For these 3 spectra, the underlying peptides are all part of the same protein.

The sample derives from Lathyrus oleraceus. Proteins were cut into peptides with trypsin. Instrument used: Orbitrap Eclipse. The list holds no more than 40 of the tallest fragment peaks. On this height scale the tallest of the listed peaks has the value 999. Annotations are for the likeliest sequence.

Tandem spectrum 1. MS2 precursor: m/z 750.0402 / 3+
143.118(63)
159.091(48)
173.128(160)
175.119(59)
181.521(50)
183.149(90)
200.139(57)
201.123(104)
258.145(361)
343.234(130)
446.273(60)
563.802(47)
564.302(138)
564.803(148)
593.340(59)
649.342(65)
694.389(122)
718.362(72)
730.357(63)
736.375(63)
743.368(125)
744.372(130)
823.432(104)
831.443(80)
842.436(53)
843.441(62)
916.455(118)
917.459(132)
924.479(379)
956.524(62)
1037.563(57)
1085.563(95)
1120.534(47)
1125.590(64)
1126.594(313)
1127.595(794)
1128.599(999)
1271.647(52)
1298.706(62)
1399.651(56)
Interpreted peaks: 175.119 y1; 446.273 y4; 593.340 y5; 649.342 b7; 694.389 y6; 718.362 b8-H2O; 736.375 b8; 823.432 y7; 831.443 b9-H2O; 924.479 y8; 1037.563 y9; 1399.651 y12
Possible sequences: {"AHGLAQASISDC[+57.0215]ITETFSAIR": "very strong, 99%"}

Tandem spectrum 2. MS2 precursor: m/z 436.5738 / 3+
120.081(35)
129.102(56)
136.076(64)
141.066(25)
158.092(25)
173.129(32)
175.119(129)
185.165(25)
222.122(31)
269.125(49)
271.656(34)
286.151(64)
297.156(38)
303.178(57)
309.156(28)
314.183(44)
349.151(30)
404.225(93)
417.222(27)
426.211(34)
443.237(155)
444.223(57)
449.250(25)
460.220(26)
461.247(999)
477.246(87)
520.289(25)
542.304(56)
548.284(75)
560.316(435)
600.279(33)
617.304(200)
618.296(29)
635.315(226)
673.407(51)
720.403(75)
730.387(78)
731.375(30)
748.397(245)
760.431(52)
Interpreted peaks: 136.076 imm(Y); 158.092 y1-NH3; 175.119 y1; 222.122 y4-H2O++; 271.656 y5-H2O++; 286.151 y2-NH3; 297.156 b3-NH3; 303.178 y2; 309.156 b6-H2O++; 314.183 b3; 349.151 GQY internal; 404.225 y3; 443.237 y4-H2O; 444.223 y4-NH3; 449.250 a4; 460.220 b4-NH3; 461.247 y4; 477.246 b4; 520.289 a5; 542.304 y5-H2O; 548.284 b5; 560.316 y5; 617.304 b6-H2O; 635.315 b6; 673.407 y6; 720.403 a7; 730.387 b7-H2O; 731.375 b7-NH3; 748.397 b7; 760.431 y7
Possible sequences: {"KGQYASLVGTQR": "very strong, 99%"}

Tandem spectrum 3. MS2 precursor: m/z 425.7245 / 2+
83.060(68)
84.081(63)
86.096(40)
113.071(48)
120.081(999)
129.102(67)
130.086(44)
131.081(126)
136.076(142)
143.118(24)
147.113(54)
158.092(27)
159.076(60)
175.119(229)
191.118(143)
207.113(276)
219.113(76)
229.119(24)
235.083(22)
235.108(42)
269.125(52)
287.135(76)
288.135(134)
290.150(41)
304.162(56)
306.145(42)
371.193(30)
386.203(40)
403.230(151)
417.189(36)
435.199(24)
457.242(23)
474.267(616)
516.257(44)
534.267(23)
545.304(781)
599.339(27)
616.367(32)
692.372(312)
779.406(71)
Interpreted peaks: 120.081 imm(F); 131.081 a2; 158.092 y1-NH3; 159.076 b2; 175.119 y1; 191.118 FA-CO internal; 207.113 SF-CO internal; 219.113 FA internal; 229.119 VE internal; 235.108 SF internal; 287.135 y2-NH3; 288.135 b3-H2O; 290.150 FAA internal; 304.162 y2; 306.145 b3; 371.193 AAVE internal; 386.203 y3-NH3; 403.230 y3; 457.242 y4-NH3; 474.267 y4; 545.304 y5; 692.372 y6; 779.406 y7
Possible sequences: {"ASFAAVER": "very strong, 99%"}

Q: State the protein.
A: ABC transporter B member 28 (KIW84_013051, A0A9D5GX69, Pisum sativum).

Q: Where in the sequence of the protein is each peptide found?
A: AHGLAQASISDCITETFSAIR (280-300), ASFAAVER (395-402), KGQYASLVGTQR (701-712).

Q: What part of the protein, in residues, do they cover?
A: 41 of 716 residues, which is 6%.